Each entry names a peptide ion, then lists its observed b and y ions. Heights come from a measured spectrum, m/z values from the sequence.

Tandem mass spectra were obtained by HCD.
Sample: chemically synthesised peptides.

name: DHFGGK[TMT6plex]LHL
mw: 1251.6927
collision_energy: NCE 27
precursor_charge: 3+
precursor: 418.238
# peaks
561.306   0.10 b(8)++, 514.204   0.01 b(5), 500.811   1.00 y(7)++, 492.777   0.77 b(7)++, 457.183   0.01 b(4), 436.235   0.29 b(6)++, 427.276   0.39 y(6)++, 400.162   0.19 b(3), 398.766   0.04 y(5)++, 382.245   0.03 y(3)
370.255   0.01 y(4)++, 269.161   0.29 y(2), 253.093   0.92 b(2), 132.102   0.06 y(1)
//

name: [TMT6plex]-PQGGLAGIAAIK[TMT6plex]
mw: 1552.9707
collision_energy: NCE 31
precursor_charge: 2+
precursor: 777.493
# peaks
1227.762   0.03 y(11), 1178.709   0.15 b(11), 1099.704   0.11 y(10), 1065.625   0.20 b(10), 1042.682   0.05 y(9), 994.588   0.14 b(9), 985.661   0.03 y(8), 923.551   0.20 b(8), 872.577   0.20 y(7), 810.467   0.20 b(7)
801.540   0.29 y(6), 753.446   0.31 b(6), 744.518   0.07 y(5), 682.409   0.30 b(5), 631.434   0.35 y(4), 569.324   0.14 b(4), 560.397   0.27 y(3), 512.303   0.14 b(3), 489.360   0.32 y(2), 455.282   0.32 b(2)
376.276   1.00 y(1), 327.223   0.01 b(1)
//

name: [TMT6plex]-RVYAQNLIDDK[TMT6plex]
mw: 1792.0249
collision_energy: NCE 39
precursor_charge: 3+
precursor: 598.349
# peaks
1074.626   0.04 b(7), 961.542   0.18 b(6), 946.541   0.04 y(6), 847.499   0.09 b(5), 832.498   0.05 y(5), 719.414   0.37 y(4), 709.385   0.07 b(10)++, 651.872   0.10 b(9)++, 648.403   0.03 b(3), 606.330   0.75 y(3)
594.359   0.06 b(8)++, 537.817   0.33 b(7)++, 491.303   0.39 y(2), 481.274   1.00 b(6)++, 473.774   0.01 y(6)++, 424.253   0.32 b(5)++, 386.271   0.04 b(1), 376.276   0.50 y(1), 360.224   0.05 b(4)++, 324.705   0.03 b(3)++
193.639   0.04 b(1)++
//

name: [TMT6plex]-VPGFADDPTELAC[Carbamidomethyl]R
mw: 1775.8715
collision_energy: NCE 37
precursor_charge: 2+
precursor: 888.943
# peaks
1448.647   0.24 y(13), 1351.595   0.03 y(12), 1294.573   0.01 y(11), 1258.615   0.01 b(10), 1147.505   0.03 y(10), 1076.468   0.03 y(9), 961.441   0.13 y(8), 931.472   0.13 b(7), 846.414   1.00 y(7), 816.445   0.04 b(6)
749.361   0.01 y(6), 724.827   0.02 y(13)++, 701.418   0.02 b(5), 648.313   0.02 y(5), 630.381   0.03 b(4), 519.271   0.12 y(4), 483.313   0.02 b(3), 406.187   0.03 y(3), 335.150   0.02 y(2), 329.239   0.51 b(1)
175.119   0.09 y(1)
//

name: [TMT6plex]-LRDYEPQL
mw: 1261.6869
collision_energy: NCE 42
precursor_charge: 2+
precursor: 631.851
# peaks
1131.600   0.03 b(7), 1003.541   0.03 b(6), 920.447   0.03 y(7), 906.488   0.36 b(5), 777.446   0.09 b(4), 649.319   0.03 y(5), 614.382   0.25 b(3), 566.303   0.25 b(7)++, 502.274   0.86 b(6)++, 499.355   0.11 b(2)
453.748   1.00 b(5)++, 389.226   0.21 b(4)++, 357.213   0.36 y(3), 343.254   0.17 b(1), 260.160   0.13 y(2), 132.102   0.09 y(1)
//

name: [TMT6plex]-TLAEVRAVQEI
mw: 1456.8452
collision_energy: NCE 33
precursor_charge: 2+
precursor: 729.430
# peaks
1127.642   0.32 y(10), 1069.657   0.06 b(8), 1014.558   0.32 y(9), 943.521   0.10 y(8), 814.478   0.71 y(7), 743.450   0.16 b(5), 715.410   0.08 y(6), 663.883   1.00 b(10)++, 644.382   0.83 b(4), 599.361   0.33 b(9)++
535.332   0.14 b(8)++, 515.339   0.21 b(3), 485.798   0.11 b(7)++, 450.279   0.24 b(6)++, 444.302   0.25 b(2), 389.203   0.08 y(3), 331.218   0.51 b(1), 261.145   0.03 y(2), 132.102   0.08 y(1)
//

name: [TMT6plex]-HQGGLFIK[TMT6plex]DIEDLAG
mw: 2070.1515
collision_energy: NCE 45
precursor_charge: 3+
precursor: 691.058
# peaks
1202.683   0.02 y(9), 1089.599   0.04 y(8), 982.567   0.06 b(7), 906.506   0.14 b(12)++, 869.483   0.27 b(6), 848.993   0.04 b(11)++, 784.472   0.02 b(10)++, 727.930   0.43 b(9)++, 722.415   0.60 b(5), 670.416   0.07 b(8)++
609.331   0.88 b(4), 552.309   0.15 b(3), 495.288   0.24 b(2), 435.245   0.05 b(6)++, 367.229   0.68 b(1), 361.711   0.26 b(5)++, 305.169   1.00 b(4)++, 276.658   0.45 b(3)++, 248.147   0.18 b(2)++, 184.118   0.03 b(1)++
147.076   0.16 y(2)
//

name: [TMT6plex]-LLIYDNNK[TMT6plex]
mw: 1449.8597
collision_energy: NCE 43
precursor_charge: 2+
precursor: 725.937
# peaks
1108.620   0.04 y(7), 995.536   0.04 y(6), 961.556   0.02 b(6), 882.452   0.11 y(5), 847.513   0.09 b(5), 732.486   0.04 b(4), 719.389   0.07 y(4), 604.362   0.21 y(3), 569.422   0.23 b(3), 490.319   0.11 y(2)
456.338   0.73 b(2), 376.276   0.21 y(1), 343.254   1.00 b(1)
//

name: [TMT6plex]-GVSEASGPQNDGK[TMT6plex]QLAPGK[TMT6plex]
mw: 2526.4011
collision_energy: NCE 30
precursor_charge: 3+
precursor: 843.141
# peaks
1371.836   0.02 y(9), 1328.628   0.01 b(12), 1271.607   0.49 b(11), 1256.809   0.03 y(8), 1156.580   0.04 b(10), 1121.116   0.02 y(18)++, 1076.574   0.01 b(18)++, 1071.581   0.11 y(17)++, 1042.537   0.04 b(9), 1028.065   0.05 y(16)++
999.536   0.58 b(16)++, 964.018   0.42 b(15)++, 963.544   0.13 y(15)++, 928.026   0.11 y(14)++, 907.476   0.21 b(14)++, 884.510   0.15 y(13)++, 855.999   0.09 y(12)++, 817.425   0.08 b(7), 760.404   0.11 b(6), 743.443   0.07 y(10)++
714.471   0.11 y(5), 686.422   0.08 y(9)++, 673.372   0.12 b(5), 628.908   1.00 y(8)++, 602.335   0.11 b(4), 601.387   0.28 y(4), 600.397   0.03 y(7)++, 530.350   0.75 y(3), 473.292   0.04 b(3), 433.297   0.03 y(2)
386.260   0.10 b(2), 376.276   0.05 y(1), 287.192   0.04 b(1), 265.679   0.01 y(3)++
//

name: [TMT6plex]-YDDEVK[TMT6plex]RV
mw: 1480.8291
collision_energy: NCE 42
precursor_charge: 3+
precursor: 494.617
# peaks
859.556   0.02 y(5), 851.398   0.09 b(5), 752.330   0.42 b(4), 631.445   0.03 y(3), 623.287   1.00 b(3), 604.832   0.30 b(6)++, 545.309   0.08 y(7)++, 508.260   0.52 b(2), 487.795   0.24 y(6)++, 430.282   0.44 y(5)++
393.234   0.14 b(1), 365.760   0.17 y(4)++, 316.226   0.20 y(3)++, 274.187   0.06 y(2), 118.086   0.02 y(1)
//